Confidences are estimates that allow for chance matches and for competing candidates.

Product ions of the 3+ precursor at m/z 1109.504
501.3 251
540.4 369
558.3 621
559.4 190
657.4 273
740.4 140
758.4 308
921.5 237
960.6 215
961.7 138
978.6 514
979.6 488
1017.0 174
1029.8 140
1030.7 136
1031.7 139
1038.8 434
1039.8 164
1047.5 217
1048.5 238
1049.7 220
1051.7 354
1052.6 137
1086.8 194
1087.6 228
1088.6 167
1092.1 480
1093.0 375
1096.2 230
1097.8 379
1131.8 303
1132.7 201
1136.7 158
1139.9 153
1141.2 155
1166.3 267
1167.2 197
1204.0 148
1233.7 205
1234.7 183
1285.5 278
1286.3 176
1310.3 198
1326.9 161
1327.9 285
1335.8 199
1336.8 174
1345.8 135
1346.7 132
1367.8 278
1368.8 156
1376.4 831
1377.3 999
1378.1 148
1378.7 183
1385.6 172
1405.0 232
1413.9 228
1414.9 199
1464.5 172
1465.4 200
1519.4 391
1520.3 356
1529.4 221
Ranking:
  EMATWAGNWWGNGGDWAASAASAGYTVGTQPR: 0.90
Modified residues: none | Monoisotopic mass: 3325.4636 Da | Matched intensity: 36% | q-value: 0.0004 | Source protein: Glucan-binding protein B (ssaA2, A0AB38VIT6) | Location: 73-104 | Observed mass: 3325.490 Da
Ions assigned: 501.3 = y4 | 558.3 = y5 | 657.4 = y6 | 758.4 = y7 | 921.5 = y8 | 978.6 = y9 | 1136.7 = y11 | 1096.2 = b21^2 | 1335.8 = b26^2 | 1413.9 = b28^2 | 1464.5 = b29^2 | 740.4 = y7-H2O | 1345.8 = y27-H2O^2 | 1051.7 = b20-H2O^2 | 1166.3 = b23-H2O^2 | 1376.4 = b27-H2O^2 | 1519.4 = b30-H2O^2 | 1047.5 = b9 or y22^2 | 1233.7 = y24^2 or b10 | 559.4 = y5 isotope

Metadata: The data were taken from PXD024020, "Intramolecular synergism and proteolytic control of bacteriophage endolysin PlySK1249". The study's record names Streptococcus agalactiae FSL S3-026 and Streptococcus dysgalactiae subsp. equisimilis SK1249. The enzyme used for digestion was trypsin. Fragment m/z values are accurate only to about 0.5.